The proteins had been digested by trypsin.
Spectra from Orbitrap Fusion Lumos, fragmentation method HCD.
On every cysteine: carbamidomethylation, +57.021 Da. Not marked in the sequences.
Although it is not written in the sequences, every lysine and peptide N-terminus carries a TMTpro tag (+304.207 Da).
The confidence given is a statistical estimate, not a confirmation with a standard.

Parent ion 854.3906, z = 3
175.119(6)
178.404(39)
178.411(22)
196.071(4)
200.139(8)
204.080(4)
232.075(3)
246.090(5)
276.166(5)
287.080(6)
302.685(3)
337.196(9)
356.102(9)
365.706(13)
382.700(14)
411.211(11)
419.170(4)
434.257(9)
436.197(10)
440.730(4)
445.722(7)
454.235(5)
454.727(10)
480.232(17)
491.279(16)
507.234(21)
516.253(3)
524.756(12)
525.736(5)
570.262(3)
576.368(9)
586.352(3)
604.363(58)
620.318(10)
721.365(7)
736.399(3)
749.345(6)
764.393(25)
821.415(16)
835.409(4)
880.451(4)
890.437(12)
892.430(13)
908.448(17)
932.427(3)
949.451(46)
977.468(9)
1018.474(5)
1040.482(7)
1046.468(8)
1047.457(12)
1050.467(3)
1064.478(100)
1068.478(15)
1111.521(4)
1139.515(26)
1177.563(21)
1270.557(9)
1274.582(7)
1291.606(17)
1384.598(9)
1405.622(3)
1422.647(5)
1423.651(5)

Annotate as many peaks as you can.
175.12 is y1 +R, 276.17 is y2 +T, 436.20 is y3 +C, 507.23 is y4 +A, 620.32 is y5 +L, 721.37 is y6 +T, 835.41 is y7 +N, 892.43 is y8 +G, 949.45 is y9 +G, 1064.48 is y10 +N(deam), 1177.56 is y11 +I, 1291.61 is y12 +N, 1422.65 is y13 +M, 434.26 is b1 +E, 491.28 is b2 +G, 604.36 is b3 +I, 764.39 is b4 +C, 821.42 is b5 +G, 908.45 is b6 +S, 1068.48 is b7 +C, 1139.52 is b8 +A, 1270.56 is b9 +M, 1384.60 is b10 +N, 419.17 is y3-NH3, 932.43 is y9-NH3, 1046.47 is y10-H2O, 1047.46 is y10-NH3, 1274.58 is y12-NH3, 1405.62 is y13-NH3, 586.35 is b3-H2O, 890.44 is b6-H2O, 1050.47 is b7-H2O, 576.37 is a3, 736.40 is a4, 880.45 is a6, 1040.48 is a7, 1111.52 is a8, 204.08 is int. CA-CO, 232.08 is int. CA, 246.09 is int. MN, 1423.65 is y13 isotope

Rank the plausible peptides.
EGICGSCAMNIN(deam)GGNTLACTR
Confidence: 0.99
Runners-up: -